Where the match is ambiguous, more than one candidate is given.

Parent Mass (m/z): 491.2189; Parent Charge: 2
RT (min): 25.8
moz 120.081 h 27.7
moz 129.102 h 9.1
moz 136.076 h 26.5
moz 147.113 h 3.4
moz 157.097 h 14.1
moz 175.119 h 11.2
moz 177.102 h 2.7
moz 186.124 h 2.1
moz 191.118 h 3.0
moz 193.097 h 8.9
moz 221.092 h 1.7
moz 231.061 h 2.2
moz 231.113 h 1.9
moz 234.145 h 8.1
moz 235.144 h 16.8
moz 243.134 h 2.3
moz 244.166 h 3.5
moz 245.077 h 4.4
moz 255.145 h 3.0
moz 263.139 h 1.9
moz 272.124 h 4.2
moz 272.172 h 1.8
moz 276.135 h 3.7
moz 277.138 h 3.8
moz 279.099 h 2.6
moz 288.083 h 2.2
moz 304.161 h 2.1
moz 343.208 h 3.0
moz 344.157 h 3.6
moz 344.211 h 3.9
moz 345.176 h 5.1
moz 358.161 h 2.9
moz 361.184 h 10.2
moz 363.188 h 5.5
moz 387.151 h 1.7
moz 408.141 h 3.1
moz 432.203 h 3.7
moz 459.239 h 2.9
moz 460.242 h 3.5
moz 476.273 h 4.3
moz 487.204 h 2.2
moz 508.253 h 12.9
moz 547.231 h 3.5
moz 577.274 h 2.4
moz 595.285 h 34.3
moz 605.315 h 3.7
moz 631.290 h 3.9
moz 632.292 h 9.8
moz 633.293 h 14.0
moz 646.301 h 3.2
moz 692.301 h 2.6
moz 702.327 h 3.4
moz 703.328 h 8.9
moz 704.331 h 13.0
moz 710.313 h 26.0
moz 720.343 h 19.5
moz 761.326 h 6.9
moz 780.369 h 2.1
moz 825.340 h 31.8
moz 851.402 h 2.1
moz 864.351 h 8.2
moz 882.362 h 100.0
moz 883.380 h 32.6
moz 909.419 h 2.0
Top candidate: VGDDSFGQ[Deamidated]R (prob. 0.99)
Modifications: deamidation on Q8; Theoretical neutral mass: 980.4199 Da; Error: +3.4 ppm; Intensity explained: 53%; Order taken from the database: none
Ions assigned: 882.36 = y8+; 595.29 = y5+; 825.34 = y7+; 120.08 = immonium F; 710.31 = y6+; 157.10 = b2+; 508.25 = y4+; 175.12 = y1+; 361.18 = y3+; 129.10 = a2+; 864.35 = y8-H2O+; 272.12 = b3+; 344.16 = y3-NH3+; 692.30 = y6-H2O+; 577.27 = y5-H2O+; 288.08 = int(GDD); 231.06 = int(DD); 304.16 = y2+; 387.15 = b4+

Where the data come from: Digestion was done with trypsin. Data acquired on Orbitrap Fusion Lumos.